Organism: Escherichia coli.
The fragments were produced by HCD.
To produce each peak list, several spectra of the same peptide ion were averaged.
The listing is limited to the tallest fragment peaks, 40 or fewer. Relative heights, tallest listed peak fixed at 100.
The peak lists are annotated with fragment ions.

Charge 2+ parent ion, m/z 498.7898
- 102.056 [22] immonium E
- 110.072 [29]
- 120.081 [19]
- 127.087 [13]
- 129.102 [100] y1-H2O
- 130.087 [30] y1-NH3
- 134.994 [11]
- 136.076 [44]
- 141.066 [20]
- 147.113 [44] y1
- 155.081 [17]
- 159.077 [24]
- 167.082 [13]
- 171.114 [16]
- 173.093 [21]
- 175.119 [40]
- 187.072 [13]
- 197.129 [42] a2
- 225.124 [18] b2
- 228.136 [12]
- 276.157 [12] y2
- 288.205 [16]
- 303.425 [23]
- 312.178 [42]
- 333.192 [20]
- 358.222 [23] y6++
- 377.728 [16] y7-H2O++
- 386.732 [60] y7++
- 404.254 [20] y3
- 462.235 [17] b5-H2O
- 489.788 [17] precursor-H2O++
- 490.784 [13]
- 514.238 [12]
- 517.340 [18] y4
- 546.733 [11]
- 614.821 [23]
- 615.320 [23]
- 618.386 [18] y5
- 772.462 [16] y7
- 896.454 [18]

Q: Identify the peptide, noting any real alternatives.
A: Q[-17.0265]IGPTLKEK (confidence 99%)

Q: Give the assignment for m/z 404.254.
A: At m/z 404.254 the ion is y3, which denotes the last 3 residues (KEK), charge 1+.

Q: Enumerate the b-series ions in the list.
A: b2.